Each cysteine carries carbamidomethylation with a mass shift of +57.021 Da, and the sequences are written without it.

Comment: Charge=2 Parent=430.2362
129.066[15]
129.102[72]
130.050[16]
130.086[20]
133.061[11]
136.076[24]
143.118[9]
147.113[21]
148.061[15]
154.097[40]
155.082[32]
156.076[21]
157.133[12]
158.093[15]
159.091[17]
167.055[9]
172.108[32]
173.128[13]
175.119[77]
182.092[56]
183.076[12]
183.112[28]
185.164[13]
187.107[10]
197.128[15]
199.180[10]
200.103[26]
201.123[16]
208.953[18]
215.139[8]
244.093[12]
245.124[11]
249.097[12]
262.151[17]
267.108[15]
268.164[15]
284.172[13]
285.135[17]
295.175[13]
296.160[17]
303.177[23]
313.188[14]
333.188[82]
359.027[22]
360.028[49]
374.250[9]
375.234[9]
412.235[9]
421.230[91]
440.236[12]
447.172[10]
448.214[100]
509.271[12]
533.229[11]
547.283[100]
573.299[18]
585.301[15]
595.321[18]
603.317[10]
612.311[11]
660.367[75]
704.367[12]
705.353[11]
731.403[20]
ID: QAIVN(+0.98)ASR
Confidence: secure
Lower-ranked matches: none found
Calculated monoisotopic mass: 858.4559 Da; Share of listed intensity explained: 49%; Cleavages seen: 7 of 7; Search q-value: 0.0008; Organism: Homo sapiens; Neutral mass: 858.458 Da
Marked peaks:
158.09 y1-NH3+
172.11 a2+
175.12 y1+
182.09 b2-H2O+
183.08 b2-NH3+
200.10 b2+
245.12 y2-NH3+
262.15 y2+
295.18 b3-H2O+
296.16 b3-NH3+
313.19 b3+
333.19 y3+
421.23 precursor-H2O++
448.21 y4+
509.27 b5-H2O+
547.28 y5+
660.37 y6+
731.40 y7+

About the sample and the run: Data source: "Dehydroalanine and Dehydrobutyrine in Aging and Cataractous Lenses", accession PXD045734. Source organism: Homo sapiens. Lens regions homogenized and split into water-soluble, urea-soluble and urea-insoluble fractions; reduced, alkylated, trypsin-digested, STAGE-tip cleaned; nanoLC C18 90-min gradient, Q Exactive Plus, data-dependent HCD MS/MS. Recorded for this sample: material: lens fiber cells; extract: urea-insoluble fraction; lens region: cortex. Protease for the digest: trypsin. Fragmentation used: HCD.